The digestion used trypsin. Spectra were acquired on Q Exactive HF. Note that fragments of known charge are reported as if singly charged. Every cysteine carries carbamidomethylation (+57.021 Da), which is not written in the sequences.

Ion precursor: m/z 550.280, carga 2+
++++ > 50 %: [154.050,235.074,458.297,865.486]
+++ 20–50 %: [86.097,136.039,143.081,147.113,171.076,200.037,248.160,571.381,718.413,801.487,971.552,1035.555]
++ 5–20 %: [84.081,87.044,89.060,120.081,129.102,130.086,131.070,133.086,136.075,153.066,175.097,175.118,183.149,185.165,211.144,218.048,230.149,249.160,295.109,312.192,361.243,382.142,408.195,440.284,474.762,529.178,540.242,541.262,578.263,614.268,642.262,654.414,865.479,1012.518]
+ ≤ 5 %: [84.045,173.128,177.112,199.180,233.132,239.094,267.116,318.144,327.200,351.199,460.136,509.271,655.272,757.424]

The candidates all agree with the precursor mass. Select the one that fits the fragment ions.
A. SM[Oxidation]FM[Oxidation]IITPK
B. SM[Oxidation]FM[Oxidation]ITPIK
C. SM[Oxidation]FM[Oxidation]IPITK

C
Count of matched b and y ions: 10 for A, 10 for B and 12 for C.

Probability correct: 0.99
Peak labels: [(147.113, "y1"), (248.160, "y2"), (361.243, "y3"), (458.297, "y4"), (571.381, "y5"), (718.413, "y6"), (865.486, "y7"), (1012.518, "y8"), (235.074, "b2"), (382.142, "b3"), (529.178, "b4"), (642.262, "b5"), (129.102, "y1-H2O"), (130.086, "y1-NH3"), (230.149, "y2-H2O"), (440.284, "y4-H2O"), (654.414, "y6-CH4SO"), (351.199, "y6-NH3++"), (801.487, "y7-CH4SO"), (171.076, "b2-CH4SO"), (318.144, "b3-CH4SO"), (578.263, "b5-CH4SO"), (614.268, "a5"), (183.149, "IP-CO internal"), (211.144, "IP internal"), (267.116, "M[Oxidation]F-CO internal"), (295.109, "M[Oxidation]F internal"), (312.192, "PIT internal"), (408.195, "FM[Oxidation]I internal"), (84.081, "imm(K-NH3)"), (86.097, "imm(L/I)"), (120.081, "imm(F)")]